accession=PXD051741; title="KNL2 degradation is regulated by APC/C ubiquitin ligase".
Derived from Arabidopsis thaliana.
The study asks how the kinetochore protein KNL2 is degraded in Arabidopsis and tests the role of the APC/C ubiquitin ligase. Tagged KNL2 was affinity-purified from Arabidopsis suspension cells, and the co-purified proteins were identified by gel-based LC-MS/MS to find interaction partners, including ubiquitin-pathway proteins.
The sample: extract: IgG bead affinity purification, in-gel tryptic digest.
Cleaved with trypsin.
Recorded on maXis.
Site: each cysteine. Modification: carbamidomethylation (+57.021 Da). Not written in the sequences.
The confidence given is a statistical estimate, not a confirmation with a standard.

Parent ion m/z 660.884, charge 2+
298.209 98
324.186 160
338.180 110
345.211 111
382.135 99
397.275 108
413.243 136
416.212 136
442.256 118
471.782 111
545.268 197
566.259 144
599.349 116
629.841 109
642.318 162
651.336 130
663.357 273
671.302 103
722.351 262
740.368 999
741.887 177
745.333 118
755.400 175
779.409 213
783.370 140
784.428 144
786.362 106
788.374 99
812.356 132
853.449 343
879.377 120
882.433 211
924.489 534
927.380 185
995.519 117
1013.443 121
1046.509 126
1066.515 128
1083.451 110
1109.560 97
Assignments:
740.368  y6
853.449  y7
924.489  y8
298.209  b3
397.275  b4
722.351  y6-H2O
566.259  int PHTTE
Match: ALLVAIPHTTER
Confidence: 90%
Molecular formula: C59H101N17O17
Monoisotopic mass: 1319.7561 Da
Explained intensity: 35%
Backbone bonds with an ion: 4 of 11
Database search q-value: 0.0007